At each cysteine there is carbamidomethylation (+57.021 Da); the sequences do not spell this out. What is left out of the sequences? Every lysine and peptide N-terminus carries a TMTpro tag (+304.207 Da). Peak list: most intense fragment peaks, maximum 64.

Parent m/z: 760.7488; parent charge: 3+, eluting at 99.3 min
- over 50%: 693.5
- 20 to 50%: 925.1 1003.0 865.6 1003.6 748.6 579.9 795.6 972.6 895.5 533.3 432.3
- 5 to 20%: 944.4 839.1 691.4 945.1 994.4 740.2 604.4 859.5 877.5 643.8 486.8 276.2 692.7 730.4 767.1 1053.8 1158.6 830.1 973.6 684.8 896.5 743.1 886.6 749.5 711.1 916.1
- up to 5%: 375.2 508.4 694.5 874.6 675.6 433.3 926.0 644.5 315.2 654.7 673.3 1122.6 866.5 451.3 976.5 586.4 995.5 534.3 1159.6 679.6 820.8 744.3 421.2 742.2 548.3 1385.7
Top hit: QDPTLLWQVFGSATGVTR
ID confidence: 99%
Mods: only the fixed ones | Formula: C97[13C]7H163N25[15N]2O30 | Mass error: +0.5 ppm | Explained intensity: 76% | From protein: Voltage-dependent calcium channel subunit alpha-2/delta-2 (CACNA2D2, Q9NY47) | Species: Homo sapiens | Residues the ladder does not order: Q1-D2, P3-L5, Q8-V9
Fragment ions:
y2+	276.2
y3+	375.2
y4+	432.3
b6++	486.8
y5+	533.3
y5+ 13C	534.3
b2+	548.3
b7++	579.9
y6-H2O+	586.4
y6+	604.4
y7-H2O+	673.3
y7+	691.4
b9++	693.5
y8-H2O+	730.4
y8+	748.6
y8+ 13C	749.5
b10++	767.1
b11++	795.6
b12-H2O++	830.1
b12++	839.1
b5+	859.5
b13-H2O++	865.6
b13++	874.6
y9-H2O+	877.5
y9+	895.5
y9+ 13C	896.5
b14++	925.1
b6+	972.6
b6+ 13C	973.6
y10+ or b16-H2O++	994.4
b16++	1003.0
b17++	1053.8
y11+	1122.6
b7+	1158.6
b7+ 13C	1159.6
b9+	1385.7

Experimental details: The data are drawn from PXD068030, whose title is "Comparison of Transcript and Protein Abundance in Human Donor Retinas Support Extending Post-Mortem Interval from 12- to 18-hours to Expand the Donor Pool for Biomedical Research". The sample was obtained from Homo sapiens. The proteins had been digested by trypsin. Which instrument and fragmentation? Orbitrap Eclipse and CID. The fragment scans are low resolution (about ±0.5 m/z).